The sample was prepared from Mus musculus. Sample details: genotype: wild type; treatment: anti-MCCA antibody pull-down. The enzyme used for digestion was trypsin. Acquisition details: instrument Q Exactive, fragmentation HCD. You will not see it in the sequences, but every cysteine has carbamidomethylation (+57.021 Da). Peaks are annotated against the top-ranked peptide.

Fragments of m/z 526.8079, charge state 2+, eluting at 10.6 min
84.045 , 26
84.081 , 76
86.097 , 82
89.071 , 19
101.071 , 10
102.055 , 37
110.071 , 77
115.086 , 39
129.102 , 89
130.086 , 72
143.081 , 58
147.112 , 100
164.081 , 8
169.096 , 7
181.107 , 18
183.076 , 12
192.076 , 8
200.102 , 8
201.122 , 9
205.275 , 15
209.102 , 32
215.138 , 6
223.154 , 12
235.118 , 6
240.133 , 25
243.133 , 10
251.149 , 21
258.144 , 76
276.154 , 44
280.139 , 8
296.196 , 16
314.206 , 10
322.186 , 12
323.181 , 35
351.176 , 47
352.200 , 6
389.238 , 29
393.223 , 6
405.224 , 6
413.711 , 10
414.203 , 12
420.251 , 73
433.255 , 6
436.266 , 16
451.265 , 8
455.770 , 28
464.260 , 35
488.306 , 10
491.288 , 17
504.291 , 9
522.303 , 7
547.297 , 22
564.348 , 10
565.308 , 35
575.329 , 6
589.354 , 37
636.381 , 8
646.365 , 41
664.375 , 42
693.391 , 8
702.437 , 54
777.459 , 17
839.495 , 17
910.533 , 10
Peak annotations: y1 at 147.112, y2 at 276.154, y3 at 389.238, y4 at 488.306, y5 at 589.354, y6 at 702.437, y7 at 839.495, y7^2 at 420.251, y8 at 910.533, y8^2 at 455.770, y9^2 at 491.288, b2 at 143.081, b4 at 351.176, b5 at 464.260, b6 at 565.308, b7 at 664.375, b8 at 777.459, y1-H2O at 129.102, y1-NH3 at 130.086, y2-H2O at 258.144, b6-H2O at 547.297, b7-H2O at 646.365, a2 at 115.086, a4 at 323.181, a5 at 436.266, a7 at 636.381, internal AH-CO at 181.107, internal TV at 201.122, internal AH at 209.102, internal LT at 215.138, internal HL-CO at 223.154, internal IE at 243.133, internal HL at 251.149, internal AAH at 280.139, internal LTV-H2O at 296.196, internal LTV at 314.206, internal AHL at 322.186, internal HLT at 352.200, internal AAHL at 393.223, internal HLTV at 451.265, Imm-E-H2O at 84.045, Imm-K-NH3 at 84.081, Imm-L/I at 86.097, Imm-E at 102.055, Imm-H at 110.071
Match: AAAHLTVIEK
Conf.: 99%
PTMs: none; Monoisotopic mass: 1051.6026 Da; Error: -1.3 ppm; Organism: Mus musculus; Measured neutral mass: 1051.601 Da